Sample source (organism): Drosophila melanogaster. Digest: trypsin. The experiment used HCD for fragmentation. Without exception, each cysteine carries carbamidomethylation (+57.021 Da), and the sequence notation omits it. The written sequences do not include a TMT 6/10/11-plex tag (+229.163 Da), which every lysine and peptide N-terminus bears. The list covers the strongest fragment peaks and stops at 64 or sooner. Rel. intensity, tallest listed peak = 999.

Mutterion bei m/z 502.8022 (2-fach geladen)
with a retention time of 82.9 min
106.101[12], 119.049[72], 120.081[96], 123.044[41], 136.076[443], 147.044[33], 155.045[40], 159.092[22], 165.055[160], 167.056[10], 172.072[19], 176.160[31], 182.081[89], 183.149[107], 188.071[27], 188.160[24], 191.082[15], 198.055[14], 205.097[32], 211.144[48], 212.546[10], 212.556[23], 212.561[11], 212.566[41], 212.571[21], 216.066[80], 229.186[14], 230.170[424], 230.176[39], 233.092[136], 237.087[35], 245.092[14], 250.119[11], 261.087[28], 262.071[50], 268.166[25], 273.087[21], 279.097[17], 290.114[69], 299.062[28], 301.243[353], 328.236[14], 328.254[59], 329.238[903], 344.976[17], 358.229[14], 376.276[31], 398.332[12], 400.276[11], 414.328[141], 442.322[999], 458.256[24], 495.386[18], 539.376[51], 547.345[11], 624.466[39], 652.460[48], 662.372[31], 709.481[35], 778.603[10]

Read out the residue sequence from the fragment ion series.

Precursor: m/z 502.8022; charge: 2+; neutral mass: 1003.590 Da.

b fragments, read from the N-terminus, starting with one proton (1.007):
b1 329.238: +328.231 = V with the terminal +229.16
b2 442.322: +113.084 = L/I
b3 539.376: +97.054 = P
b4 652.460: +113.084 = L/I
b5 709.481: +57.021 = G
From the end of the b ladder to the whole peptide (MH+, less water): 277.11 = a gap consistent with N + Y

The steps fix VLPLG[277.11 Da], where a mass stands for residues that they leave open. L is written for L/I.

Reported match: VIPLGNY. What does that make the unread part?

Gap 277.11 -> NY (277.106)
Whole peptide: calculated 1003.591 Da, measured 1003.590.

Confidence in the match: 98%
Peak labels: 182.081 = y1 +Y, 329.238 = b1 +V, 442.322 = b2 +I, 539.376 = b3 +P, 652.460 = b4 +L, 709.481 = b5 +G, 279.097 = y2-NH3, 301.243 = a1, 414.328 = a2, 624.466 = a4, 172.072 = int GN, 183.149 = int IP-CO, 211.144 = int IP, 268.166 = int PLG, 136.076 = immonium Y, 230.170 = intact tag